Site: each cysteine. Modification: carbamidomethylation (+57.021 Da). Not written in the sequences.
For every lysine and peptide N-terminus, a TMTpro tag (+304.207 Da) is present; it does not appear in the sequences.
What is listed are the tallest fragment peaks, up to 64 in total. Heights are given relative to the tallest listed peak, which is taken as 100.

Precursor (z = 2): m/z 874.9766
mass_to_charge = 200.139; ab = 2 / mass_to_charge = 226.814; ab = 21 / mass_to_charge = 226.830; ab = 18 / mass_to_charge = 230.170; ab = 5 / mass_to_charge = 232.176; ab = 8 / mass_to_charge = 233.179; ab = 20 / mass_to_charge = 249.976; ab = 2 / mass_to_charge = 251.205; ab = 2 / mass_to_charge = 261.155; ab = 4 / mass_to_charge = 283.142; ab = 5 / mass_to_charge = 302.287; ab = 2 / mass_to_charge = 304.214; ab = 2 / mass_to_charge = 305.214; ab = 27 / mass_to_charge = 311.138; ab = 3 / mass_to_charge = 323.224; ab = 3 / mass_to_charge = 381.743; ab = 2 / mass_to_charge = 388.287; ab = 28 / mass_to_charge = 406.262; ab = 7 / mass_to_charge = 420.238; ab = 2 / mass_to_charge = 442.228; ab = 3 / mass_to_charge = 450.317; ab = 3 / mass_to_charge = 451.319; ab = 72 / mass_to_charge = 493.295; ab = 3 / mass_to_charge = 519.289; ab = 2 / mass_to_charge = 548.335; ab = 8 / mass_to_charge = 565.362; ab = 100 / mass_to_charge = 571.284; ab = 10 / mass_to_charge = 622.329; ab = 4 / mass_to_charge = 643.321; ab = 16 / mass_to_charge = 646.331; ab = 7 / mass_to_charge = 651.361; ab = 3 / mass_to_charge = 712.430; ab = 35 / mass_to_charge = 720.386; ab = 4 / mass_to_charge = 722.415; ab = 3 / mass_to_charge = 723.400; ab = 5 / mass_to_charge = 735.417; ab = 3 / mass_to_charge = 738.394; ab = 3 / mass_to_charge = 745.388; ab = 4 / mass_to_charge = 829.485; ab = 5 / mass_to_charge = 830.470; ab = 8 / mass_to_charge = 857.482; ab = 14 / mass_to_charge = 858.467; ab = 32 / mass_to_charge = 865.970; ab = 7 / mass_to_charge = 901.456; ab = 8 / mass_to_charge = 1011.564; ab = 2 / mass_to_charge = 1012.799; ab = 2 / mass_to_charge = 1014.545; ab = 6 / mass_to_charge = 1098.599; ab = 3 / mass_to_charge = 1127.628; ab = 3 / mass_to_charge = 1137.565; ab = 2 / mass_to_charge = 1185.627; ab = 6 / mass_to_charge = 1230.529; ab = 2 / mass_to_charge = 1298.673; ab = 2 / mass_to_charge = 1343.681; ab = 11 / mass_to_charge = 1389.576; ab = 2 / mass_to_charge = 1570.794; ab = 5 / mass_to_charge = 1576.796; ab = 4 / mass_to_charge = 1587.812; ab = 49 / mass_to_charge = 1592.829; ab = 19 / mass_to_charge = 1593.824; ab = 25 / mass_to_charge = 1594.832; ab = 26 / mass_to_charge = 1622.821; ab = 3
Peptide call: TSASSYLLGNLYR
Estimated probability: 90%
Mods: only the fixed ones
Formula: C72[13C]7H126N18[15N]2O24
Bonds covered: 9 of 12
Source protein: ABC-type dipeptide/oligopeptide/nickel transport systems (oppA, Q6MLN5)
Species: Bdellovibrio bacteriovorus
Ion assignments:
mass_to_charge = 200.139; ab = 2; annotation = unknown / mass_to_charge = 226.814; ab = 21; annotation = unknown / mass_to_charge = 226.830; ab = 18; annotation = unknown / mass_to_charge = 230.170; ab = 5; annotation = unknown / mass_to_charge = 232.176; ab = 8; annotation = unknown / mass_to_charge = 233.179; ab = 20; annotation = unknown / mass_to_charge = 249.976; ab = 2; annotation = unknown / mass_to_charge = 251.205; ab = 2; annotation = unknown / mass_to_charge = 261.155; ab = 4; annotation = unknown / mass_to_charge = 283.142; ab = 5; annotation = unknown / mass_to_charge = 302.287; ab = 2; annotation = unknown / mass_to_charge = 304.214; ab = 2; annotation = unknown / mass_to_charge = 305.214; ab = 27; annotation = cleaved tag / mass_to_charge = 311.138; ab = 3; annotation = unknown / mass_to_charge = 323.224; ab = 3; annotation = unknown / mass_to_charge = 381.743; ab = 2; annotation = unknown / mass_to_charge = 388.287; ab = 28; annotation = unknown / mass_to_charge = 406.262; ab = 7; annotation = b1 / mass_to_charge = 420.238; ab = 2; annotation = unknown / mass_to_charge = 442.228; ab = 3; annotation = unknown / mass_to_charge = 450.317; ab = 3; annotation = unknown / mass_to_charge = 451.319; ab = 72; annotation = unknown / mass_to_charge = 493.295; ab = 3; annotation = b2 / mass_to_charge = 519.289; ab = 2; annotation = unknown / mass_to_charge = 548.335; ab = 8; annotation = unknown / mass_to_charge = 565.362; ab = 100; annotation = unknown / mass_to_charge = 571.284; ab = 10; annotation = unknown / mass_to_charge = 622.329; ab = 4; annotation = y5 / mass_to_charge = 643.321; ab = 16; annotation = unknown / mass_to_charge = 646.331; ab = 7; annotation = unknown / mass_to_charge = 651.361; ab = 3; annotation = b4 / mass_to_charge = 712.430; ab = 35; annotation = unknown / mass_to_charge = 720.386; ab = 4; annotation = b5-H2O / mass_to_charge = 722.415; ab = 3; annotation = unknown / mass_to_charge = 723.400; ab = 5; annotation = unknown / mass_to_charge = 735.417; ab = 3; annotation = y6 / mass_to_charge = 738.394; ab = 3; annotation = b5 / mass_to_charge = 745.388; ab = 4; annotation = unknown / mass_to_charge = 829.485; ab = 5; annotation = unknown / mass_to_charge = 830.470; ab = 8; annotation = unknown / mass_to_charge = 857.482; ab = 14; annotation = unknown / mass_to_charge = 858.467; ab = 32; annotation = unknown / mass_to_charge = 865.970; ab = 7; annotation = precursor-H2O++ / mass_to_charge = 901.456; ab = 8; annotation = b6 / mass_to_charge = 1011.564; ab = 2; annotation = y8 / mass_to_charge = 1012.799; ab = 2; annotation = unknown / mass_to_charge = 1014.545; ab = 6; annotation = b7 / mass_to_charge = 1098.599; ab = 3; annotation = y9 / mass_to_charge = 1127.628; ab = 3; annotation = b8 / mass_to_charge = 1137.565; ab = 2; annotation = unknown / mass_to_charge = 1185.627; ab = 6; annotation = y10 / mass_to_charge = 1230.529; ab = 2; annotation = unknown / mass_to_charge = 1298.673; ab = 2; annotation = b10 / mass_to_charge = 1343.681; ab = 11; annotation = y12 / mass_to_charge = 1389.576; ab = 2; annotation = unknown / mass_to_charge = 1570.794; ab = 5; annotation = unknown / mass_to_charge = 1576.796; ab = 4; annotation = unknown / mass_to_charge = 1587.812; ab = 49; annotation = unknown / mass_to_charge = 1592.829; ab = 19; annotation = unknown / mass_to_charge = 1593.824; ab = 25; annotation = unknown / mass_to_charge = 1594.832; ab = 26; annotation = unknown / mass_to_charge = 1622.821; ab = 3; annotation = unknown

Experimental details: The sample was prepared from Bdellovibrio bacteriovorus HD100. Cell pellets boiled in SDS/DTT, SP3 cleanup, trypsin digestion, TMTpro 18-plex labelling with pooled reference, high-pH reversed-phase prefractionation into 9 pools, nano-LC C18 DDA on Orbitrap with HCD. The proteins had been digested by trypsin. Data were collected on Orbitrap Fusion Lumos.